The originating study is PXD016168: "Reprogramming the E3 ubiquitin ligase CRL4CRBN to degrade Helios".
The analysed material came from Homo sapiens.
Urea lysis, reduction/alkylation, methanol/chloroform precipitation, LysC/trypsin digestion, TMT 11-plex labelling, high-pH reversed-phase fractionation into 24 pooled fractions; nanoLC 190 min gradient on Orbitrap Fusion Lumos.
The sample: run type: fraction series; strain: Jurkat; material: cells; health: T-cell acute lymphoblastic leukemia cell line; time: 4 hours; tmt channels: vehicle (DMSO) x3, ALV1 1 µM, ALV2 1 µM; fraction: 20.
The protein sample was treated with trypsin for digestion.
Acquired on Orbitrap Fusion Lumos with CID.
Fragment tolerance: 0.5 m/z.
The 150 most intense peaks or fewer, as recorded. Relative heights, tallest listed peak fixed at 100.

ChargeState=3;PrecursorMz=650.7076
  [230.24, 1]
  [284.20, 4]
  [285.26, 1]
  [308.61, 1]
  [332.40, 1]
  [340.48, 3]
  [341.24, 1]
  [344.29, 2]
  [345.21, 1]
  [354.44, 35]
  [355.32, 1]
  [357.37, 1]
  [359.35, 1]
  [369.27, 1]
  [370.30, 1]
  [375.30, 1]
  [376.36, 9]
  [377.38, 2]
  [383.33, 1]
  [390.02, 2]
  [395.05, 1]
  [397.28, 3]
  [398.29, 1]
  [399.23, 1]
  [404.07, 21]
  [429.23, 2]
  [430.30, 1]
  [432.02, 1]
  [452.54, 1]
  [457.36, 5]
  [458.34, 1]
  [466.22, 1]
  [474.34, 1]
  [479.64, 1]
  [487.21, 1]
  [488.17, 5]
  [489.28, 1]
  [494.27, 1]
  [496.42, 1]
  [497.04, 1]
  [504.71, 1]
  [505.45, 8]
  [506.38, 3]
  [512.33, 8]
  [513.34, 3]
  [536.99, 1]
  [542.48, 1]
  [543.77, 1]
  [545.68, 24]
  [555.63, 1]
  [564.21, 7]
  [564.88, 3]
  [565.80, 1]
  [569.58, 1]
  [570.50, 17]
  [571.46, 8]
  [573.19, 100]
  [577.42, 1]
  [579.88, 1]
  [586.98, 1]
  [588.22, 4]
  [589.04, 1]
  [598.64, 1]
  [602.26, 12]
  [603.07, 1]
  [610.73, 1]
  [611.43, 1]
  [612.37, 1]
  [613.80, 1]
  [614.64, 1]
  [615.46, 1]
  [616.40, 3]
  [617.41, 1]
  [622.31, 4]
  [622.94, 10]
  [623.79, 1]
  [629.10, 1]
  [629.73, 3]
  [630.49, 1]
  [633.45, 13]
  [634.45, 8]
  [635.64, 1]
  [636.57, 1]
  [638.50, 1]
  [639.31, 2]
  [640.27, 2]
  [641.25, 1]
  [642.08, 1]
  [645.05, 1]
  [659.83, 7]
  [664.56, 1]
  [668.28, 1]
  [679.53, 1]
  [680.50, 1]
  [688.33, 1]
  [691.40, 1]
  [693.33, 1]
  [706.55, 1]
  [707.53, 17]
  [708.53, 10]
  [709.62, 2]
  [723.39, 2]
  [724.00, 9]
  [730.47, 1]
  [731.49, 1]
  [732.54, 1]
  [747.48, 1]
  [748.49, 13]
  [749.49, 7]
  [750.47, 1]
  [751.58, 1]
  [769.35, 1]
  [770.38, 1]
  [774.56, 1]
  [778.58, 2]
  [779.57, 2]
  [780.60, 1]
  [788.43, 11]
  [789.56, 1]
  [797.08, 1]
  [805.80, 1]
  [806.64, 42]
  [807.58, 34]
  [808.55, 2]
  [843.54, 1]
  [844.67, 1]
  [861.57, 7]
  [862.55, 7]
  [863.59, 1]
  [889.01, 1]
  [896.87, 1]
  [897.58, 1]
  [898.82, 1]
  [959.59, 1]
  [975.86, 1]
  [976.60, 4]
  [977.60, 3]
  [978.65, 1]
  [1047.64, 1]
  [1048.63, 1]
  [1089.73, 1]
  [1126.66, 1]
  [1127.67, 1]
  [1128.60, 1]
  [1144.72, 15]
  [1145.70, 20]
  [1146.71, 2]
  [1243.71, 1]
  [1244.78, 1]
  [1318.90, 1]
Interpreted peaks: 354.44: b_4++; 376.36: y_1; 377.38: y_1 M+1; 404.07: b_5++; 457.36: b_2; 458.34: b_2 M+1; 505.45: y_2; 506.38: y_2 M+1; 545.68: b_8++; 570.50: b_3; 571.46: b_3 M+1; 573.19: y_8++; 602.26: b_9++; 616.40: y_3-NH3; 617.41: y_3-NH3 M+1; 622.31: y_9++; 633.45: y_3; 707.53: b_4; 708.53: b_4 M+1; 748.49: y_4; 749.49: y_4 M+1; 778.58: a_5; 806.64: b_5; 861.57: y_5; 976.60: y_6; 1144.72: y_8
Putative peptide: [TMT6plex]-NILHVPADLDQEK[TMT6plex], 99%
Monoisotopic mass: 1949.0988 Da; Intensity explained: 63%; Cleavages seen: 10 of 12; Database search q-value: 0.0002; Protein: Protein timeless homolog (TIMELESS, Q9UNS1); Residues: 165-177